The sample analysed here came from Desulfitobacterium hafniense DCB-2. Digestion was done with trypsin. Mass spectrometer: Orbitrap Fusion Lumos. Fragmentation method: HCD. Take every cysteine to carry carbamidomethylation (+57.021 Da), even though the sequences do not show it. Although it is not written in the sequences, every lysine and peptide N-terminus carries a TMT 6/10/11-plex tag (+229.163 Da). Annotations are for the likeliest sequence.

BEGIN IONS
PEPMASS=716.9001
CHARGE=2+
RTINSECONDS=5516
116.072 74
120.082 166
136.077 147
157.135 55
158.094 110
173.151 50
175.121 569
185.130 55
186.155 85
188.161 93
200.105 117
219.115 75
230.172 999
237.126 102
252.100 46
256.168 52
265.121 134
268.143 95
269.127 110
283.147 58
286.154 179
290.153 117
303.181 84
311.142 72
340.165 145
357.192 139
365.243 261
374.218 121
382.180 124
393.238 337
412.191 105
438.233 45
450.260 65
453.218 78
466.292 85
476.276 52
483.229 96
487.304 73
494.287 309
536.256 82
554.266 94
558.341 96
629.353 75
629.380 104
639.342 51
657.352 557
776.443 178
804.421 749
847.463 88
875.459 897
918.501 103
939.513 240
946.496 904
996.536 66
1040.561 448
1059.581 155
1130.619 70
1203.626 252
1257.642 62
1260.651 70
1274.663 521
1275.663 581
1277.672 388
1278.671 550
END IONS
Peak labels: 230.172 = whole tag, 946.496 = b6, 875.459 = b5, 804.421 = b4, 175.121 = y1, 657.352 = b3, 1040.561 = y9, 393.238 = b1, 494.287 = b2, 365.243 = a1, 939.513 = y8, 286.154 = y2-NH3, 776.443 = y7, 120.082 = imm. F, 1059.581 = b7, 136.077 = imm. Y, 357.192 = y3-NH3, 265.121 = int TY, 382.180 = int YFA, 374.218 = y3, 200.105 = int AQ, 290.153 = int FAA, 158.094 = y1-NH3, 412.191 = int TYF, 629.380 = y6, 918.501 = a6, 237.126 = int TY-CO, 483.229 = int TYFA, 558.341 = y5, 847.463 = a5, 466.292 = a2, 303.181 = y2, 453.218 = int YFAA, 219.115 = int FA, 629.353 = a3, 487.304 = y4, 311.142 = int YF, 1130.619 = b8, 283.147 = int YF-CO, 185.130 = int AI, 157.135 = int AI-CO, 256.168 = int AAI, 476.276 = b2-H2O, 639.342 = b3-H2O
Leading candidate: YTYFAAIAQR (0.99)
Modifications: only the fixed ones; Calculated monoisotopic mass: 1431.7713 Da; Explained intensity: 73%; Cleavages seen: 9 of 9; Species: Desulfitobacterium hafniense; Order taken from the database: none